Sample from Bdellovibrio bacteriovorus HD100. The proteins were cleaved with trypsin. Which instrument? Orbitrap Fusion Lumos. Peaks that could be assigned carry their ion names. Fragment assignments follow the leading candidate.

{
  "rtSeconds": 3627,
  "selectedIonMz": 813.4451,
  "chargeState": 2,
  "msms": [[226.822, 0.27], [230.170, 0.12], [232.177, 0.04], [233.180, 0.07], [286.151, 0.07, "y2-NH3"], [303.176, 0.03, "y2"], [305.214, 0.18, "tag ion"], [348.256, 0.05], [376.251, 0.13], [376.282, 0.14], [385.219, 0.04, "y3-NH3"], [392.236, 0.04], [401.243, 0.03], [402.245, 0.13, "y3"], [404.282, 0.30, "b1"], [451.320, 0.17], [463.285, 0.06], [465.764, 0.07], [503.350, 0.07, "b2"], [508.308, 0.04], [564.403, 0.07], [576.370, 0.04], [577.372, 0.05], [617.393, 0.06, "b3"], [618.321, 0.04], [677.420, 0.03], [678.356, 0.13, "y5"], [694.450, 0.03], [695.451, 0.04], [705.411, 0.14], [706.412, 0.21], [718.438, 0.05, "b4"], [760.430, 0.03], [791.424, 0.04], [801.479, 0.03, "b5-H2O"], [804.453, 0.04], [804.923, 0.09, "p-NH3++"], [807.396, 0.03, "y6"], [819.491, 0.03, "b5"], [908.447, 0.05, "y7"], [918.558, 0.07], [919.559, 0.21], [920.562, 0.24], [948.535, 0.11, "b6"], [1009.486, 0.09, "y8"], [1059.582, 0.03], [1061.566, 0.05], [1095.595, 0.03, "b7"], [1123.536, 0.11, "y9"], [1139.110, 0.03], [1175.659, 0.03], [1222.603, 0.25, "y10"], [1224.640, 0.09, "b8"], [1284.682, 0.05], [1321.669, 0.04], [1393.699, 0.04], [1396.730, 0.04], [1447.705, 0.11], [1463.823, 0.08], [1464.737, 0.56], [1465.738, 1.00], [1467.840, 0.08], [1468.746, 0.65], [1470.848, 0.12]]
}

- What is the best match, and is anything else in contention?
  [+304.2071]-VVNTTEFEVQR
How sure: confident

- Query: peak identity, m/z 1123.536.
  m/z 1123.536 = y9; the last 9 residues (NTTEFEVQR), charge 1+.

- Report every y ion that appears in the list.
  y2, y3, y5, y6, y7, y8, y9 and y10.

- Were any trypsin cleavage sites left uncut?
  No missed sites.

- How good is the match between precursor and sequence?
  The calculated m/z is 813.4445, so the error is +0.7 ppm.